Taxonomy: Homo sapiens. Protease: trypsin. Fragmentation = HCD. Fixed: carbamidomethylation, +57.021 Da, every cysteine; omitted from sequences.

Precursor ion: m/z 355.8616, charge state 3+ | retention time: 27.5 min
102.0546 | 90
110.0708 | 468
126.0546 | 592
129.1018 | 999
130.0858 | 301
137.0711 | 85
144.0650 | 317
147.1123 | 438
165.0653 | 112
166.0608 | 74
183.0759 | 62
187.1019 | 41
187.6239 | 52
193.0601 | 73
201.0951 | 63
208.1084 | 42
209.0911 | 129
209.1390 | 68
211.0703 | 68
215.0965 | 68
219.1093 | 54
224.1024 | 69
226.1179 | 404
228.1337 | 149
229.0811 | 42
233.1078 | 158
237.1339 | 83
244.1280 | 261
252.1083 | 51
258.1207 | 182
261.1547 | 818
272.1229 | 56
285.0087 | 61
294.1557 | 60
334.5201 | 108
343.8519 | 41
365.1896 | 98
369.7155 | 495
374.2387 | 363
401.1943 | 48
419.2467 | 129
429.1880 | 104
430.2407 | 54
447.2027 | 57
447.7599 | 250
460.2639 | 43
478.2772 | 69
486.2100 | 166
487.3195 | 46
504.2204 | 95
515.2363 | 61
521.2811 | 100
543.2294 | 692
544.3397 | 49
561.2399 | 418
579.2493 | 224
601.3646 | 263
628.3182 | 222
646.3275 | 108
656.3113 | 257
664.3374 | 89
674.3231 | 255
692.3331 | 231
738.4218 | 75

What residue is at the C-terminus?
K = lysine.

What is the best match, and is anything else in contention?
[+42.0106]-EGVHGGLINK, probability 99%

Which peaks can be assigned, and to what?
- E immonium, 102.05
- H immonium, 110.07
- y1-H2O, 129.10
- y1-NH3, 130.09
- a1, 144.07
- y1, 147.11
- y3++, 187.62
- internal VH-CO, 209.14
- b2-H2O, 211.07
- b4-H2O++, 224.10
- internal IN, 228.13
- b2, 229.08
- b4++, 233.11
- internal VH, 237.13
- y2-NH3, 244.13
- internal HGG, 252.11
- y2, 261.15
- internal GVH, 294.16
- internal HGGL, 365.19
- y7++, 369.72
- y3, 374.24
- y8++, 419.25
- y9++, 447.76
- y4, 487.32
- b5-H2O, 504.22
- y5, 544.34
- b6-H2O, 561.24
- b6, 579.25
- y6, 601.36
- a7, 664.34
- b7-H2O, 674.32
- b7, 692.33
- y7, 738.42

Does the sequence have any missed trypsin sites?
Missed cleavages: none.

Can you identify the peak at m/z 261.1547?
At m/z 261.1547 the ion is y2, which denotes the last 2 residues (NK), charge 1+.